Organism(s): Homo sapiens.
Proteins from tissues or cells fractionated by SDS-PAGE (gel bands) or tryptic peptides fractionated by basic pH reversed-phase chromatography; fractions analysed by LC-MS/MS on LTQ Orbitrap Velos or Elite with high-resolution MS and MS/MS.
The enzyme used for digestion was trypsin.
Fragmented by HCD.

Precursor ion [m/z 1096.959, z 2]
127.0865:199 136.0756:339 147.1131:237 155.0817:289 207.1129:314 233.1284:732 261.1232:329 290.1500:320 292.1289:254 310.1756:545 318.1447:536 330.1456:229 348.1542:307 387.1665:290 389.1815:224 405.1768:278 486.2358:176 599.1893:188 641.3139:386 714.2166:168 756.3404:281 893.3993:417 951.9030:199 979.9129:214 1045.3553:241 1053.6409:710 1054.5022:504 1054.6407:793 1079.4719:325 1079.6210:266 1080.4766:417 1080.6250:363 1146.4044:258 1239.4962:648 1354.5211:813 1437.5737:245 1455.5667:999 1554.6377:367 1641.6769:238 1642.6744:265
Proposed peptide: AYGPYSVTN(+0.98)C(+57.02)GEHDTTEYK, almost certain, 99%
Mods: deamidation on N9 and carbamidomethylation on C10
Elemental formula: C94H133N23O36S
Theoretical neutral mass: 2191.9004 Da
Intensity explained: 70%
Backbone bonds with an ion: 14 of 18
Protein match: Tyrosine-protein phosphatase non-receptor type 6 (PTPN6, P29350)
Taxon: Homo sapiens
Measured neutral mass: 2191.903 Da
Residues whose order the peaks leave open: A1-Y2, G11-E12, T15-E17
Interpreted peaks: 1455.5667 [y12], 1354.5211 [y11], 233.1284 [internal PY-28], 1239.4962 [y10], 310.1756 [y2], 318.1447 [internal YGP], 893.3993 [y7], 1080.4766 [y9 iso1], 641.3139 [y5], 1554.6377 [y13], 136.0756 [Y immonium], 261.1232 [internal PY], 1079.4719 [y9], 207.1129 [a2], 348.1542 [internal PYS], 155.0817 [internal GP], 756.3404 [y6], 405.1768 [internal GPYS], 1642.6744 [y14 iso1], 292.1289 [b3], 1437.5737 [b13], 1641.6769 [y14], 147.1131 [y1], 330.1456 [internal PYS-18], 389.1815 [b4], 979.9129 [y17(2+)], 127.0865 [internal GP-28]